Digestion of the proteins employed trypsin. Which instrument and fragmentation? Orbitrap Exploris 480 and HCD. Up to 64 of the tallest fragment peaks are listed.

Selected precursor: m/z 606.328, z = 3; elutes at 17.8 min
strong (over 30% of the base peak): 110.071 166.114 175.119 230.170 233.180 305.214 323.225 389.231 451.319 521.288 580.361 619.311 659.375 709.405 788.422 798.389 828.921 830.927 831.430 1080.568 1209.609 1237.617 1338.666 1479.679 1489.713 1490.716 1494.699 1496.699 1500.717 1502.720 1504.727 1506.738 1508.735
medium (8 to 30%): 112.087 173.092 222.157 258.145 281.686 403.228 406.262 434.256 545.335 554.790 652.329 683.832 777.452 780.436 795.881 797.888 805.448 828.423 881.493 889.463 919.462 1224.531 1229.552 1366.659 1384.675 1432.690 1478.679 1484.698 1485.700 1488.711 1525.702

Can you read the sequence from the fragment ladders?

The precursor appears at m/z 606.328 with charge 3+; its neutral mass is 1815.962 Da.

The y ions, taken from the C-terminus, build up from water plus a proton (19.018):
y1 451.319: +432.301 = K(+304.21)
y2 580.361: +129.042 = E
y3 709.405: +129.044 = E
y4 780.436: +71.031 = A
y5 881.493: +101.057 = T
Delta (MH+ - last y): 935.48 = unidentified residues

The b ladder begins at 1.007 (a proton) and is read from the N-terminus:
b1 406.262: +405.255 = T with the terminal +304.21
b 805.448: +399.186 = unidentified residues
b 1237.617: +432.169 = unidentified residues
b 1366.659: +129.042 = E
Beyond the last b ion, up to the whole peptide (MH+, less water): 432.30 = K(+304.21)

Across the two ladders, b 805.448 to the complement of y 881.493: 131.04 = M

Combined: [+304.2071]-T<399.186>MTAEEK[+304.2071]. These steps give only the mass of each gap.

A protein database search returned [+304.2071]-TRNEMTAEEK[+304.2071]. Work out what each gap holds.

- RNE: calculated 399.187, observed 399.186
Peptide mass: 1815.965 Da (calculated).

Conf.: secure
Peak identities:
451.319  y1+
580.361  y2+
709.405  y3+
780.436  y4+
881.493  y5+
406.262  b1+
281.686  b2++
805.448  b4+
403.228  b4++
554.790  b7++
1237.617  b8+
619.311  b8++
1366.659  b9+
683.832  b9++
545.335  b2-NH3+
659.375  b3-NH3+
788.422  b4-NH3+
919.462  b5-NH3+
777.452  a4+
1338.666  a9+
112.087  imm R-NH3
305.214  tag ion